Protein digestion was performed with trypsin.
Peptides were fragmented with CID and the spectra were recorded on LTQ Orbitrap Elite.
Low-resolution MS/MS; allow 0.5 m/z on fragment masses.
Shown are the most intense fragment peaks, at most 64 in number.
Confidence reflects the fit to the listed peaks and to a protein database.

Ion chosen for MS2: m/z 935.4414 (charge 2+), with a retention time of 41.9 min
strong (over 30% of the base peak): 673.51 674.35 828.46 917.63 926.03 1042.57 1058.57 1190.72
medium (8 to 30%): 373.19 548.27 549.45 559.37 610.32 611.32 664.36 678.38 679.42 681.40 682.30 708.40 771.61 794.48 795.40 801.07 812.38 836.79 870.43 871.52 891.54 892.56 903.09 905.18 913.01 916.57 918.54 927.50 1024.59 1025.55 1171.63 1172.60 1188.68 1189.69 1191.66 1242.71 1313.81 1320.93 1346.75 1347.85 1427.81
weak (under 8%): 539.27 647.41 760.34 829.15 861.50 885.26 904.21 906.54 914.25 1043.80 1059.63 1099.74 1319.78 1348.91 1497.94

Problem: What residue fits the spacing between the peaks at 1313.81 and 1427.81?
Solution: Subtraction gives 114.00, which matches the residue mass of asparagine (N) (114.04).

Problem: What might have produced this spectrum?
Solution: EGGAQNAALMVGPDADPEK
Estimated probability: 0.99

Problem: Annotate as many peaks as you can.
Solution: y3 = 373.19, y5 = 559.37, y8 = 828.46, y9 = 927.50, y10 = 1058.57, y11 = 1171.63, y12 = 1242.71, y13 = 1313.81, y14 = 1427.81, b9 = 812.38, b11 = 1042.57, b12 = 1099.74, b6-H2O = 539.27, b7-H2O = 610.32, b8-H2O = 681.40, b9-H2O = 794.48, b11-H2O = 1024.59, b11-NH3 = 1025.55, precursor-H2O^2 = 926.03, y10 isotope = 1059.63, y11 isotope = 1172.60

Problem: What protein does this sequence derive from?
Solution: Carbamoyl phosphate synthase small chain (carA, A0A1E7YUC1), residues 117 to 135.